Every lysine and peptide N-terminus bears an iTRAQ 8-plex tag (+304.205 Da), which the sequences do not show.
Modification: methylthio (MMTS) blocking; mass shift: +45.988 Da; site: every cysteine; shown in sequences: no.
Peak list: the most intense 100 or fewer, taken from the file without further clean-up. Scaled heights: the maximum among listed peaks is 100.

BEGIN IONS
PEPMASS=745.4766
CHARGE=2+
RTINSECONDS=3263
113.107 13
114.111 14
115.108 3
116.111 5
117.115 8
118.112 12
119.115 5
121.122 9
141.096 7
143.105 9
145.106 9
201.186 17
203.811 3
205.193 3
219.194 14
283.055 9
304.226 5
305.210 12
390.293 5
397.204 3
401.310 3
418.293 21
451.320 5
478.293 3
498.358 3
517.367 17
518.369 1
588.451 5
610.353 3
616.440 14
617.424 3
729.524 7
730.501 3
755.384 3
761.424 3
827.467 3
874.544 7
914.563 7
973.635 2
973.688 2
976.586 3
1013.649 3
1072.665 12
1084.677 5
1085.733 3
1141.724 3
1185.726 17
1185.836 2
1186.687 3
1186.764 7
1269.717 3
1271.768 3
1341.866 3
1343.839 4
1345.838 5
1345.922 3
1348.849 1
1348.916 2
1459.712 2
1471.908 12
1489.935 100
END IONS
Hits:
#1 IVVLFYK - high
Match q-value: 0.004 | Precursor neutral mass: 1488.939 Da
What each peak is: b1 = 418.29; b2 = 517.37; reporter = 114.11; b3 = 616.44; reporter = 113.11; reporter = 118.11; y6 = 1072.67; reporter = 121.12; reporter = 117.12; b4 = 729.52; y4 = 874.54; reporter = 119.12; y1 = 451.32; a3 = 588.45; reporter = 116.11; reporter = 115.11; b2 isotope = 518.37

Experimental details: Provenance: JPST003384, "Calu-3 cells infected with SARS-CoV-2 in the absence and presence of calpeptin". The sample material stems from Homo sapiens. Recorded for this sample: strain: Calu-3; material: cells. The peptides result from digestion with trypsin. For these measurements the instrument was TripleTOF 5600.